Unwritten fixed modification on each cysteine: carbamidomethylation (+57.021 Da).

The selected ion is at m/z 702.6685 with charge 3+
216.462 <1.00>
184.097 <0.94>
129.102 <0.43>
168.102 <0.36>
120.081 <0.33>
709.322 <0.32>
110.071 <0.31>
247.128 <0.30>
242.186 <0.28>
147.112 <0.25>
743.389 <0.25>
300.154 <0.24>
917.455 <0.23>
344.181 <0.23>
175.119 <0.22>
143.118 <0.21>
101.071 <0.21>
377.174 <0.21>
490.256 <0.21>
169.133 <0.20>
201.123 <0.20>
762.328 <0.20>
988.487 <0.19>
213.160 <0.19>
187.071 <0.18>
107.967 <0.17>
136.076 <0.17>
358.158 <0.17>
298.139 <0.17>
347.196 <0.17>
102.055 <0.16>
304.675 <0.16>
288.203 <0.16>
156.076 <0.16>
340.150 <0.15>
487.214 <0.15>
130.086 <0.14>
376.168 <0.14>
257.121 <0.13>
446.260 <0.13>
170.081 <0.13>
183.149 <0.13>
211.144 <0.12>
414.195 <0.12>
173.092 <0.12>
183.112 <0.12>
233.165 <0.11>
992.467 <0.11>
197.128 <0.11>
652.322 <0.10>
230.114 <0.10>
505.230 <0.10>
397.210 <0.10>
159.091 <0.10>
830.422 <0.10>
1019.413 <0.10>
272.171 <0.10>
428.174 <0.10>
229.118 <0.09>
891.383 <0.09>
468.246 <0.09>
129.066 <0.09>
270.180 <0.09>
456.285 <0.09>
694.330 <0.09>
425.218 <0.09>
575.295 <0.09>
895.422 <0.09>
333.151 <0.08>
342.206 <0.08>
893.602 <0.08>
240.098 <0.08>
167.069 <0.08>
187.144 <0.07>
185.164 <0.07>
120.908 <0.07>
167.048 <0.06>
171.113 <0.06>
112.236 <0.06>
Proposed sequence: EFK(succ)EAGEQVASSPAEVAEK
P(correct): 98%
Could also be: n/a
PTMs: succinylation on K3
Theoretical neutral mass: 2104.9801 Da
Mass error: +1.7 ppm
Matched intensity: 24%
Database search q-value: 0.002
Protein: 3-hydroxyisobutyrate dehydrogenase, mitochondrial (Hibadh, Q99L13)
Protein positions: 76-94
Neutral mass: 2104.984 Da
Order taken from the database: E1-K3, E4-G6, P13-A14, A17-E18
Assignments:
- 129.102: y_1-H2O
- 120.081: imm. F
- 147.112: y_1
- 743.389: y_7
- 917.455: y_9
- 101.071: imm. Q
- 762.328: b_6
- 988.487: y_10
- 347.196: y_3
- 102.055: a_1
- 487.214: b_3-H2O
- 130.086: y_1-NH3
- 446.260: y_4
- 505.230: b_3
- 830.422: y_8
- 1019.413: b_8
- 891.383: b_7
- 575.295: y_5

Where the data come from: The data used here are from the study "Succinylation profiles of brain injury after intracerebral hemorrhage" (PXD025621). Organism of origin: Mus musculus. Sample conditions: strain: C57BL/6; material: brain tissue; treatment: sham (saline injection); time: 3 days after surgery; extract: succinyllysine-enriched peptides. The proteins had been digested by trypsin. The measurements used Q Exactive HF as the mass spectrometer and HCD for fragmentation.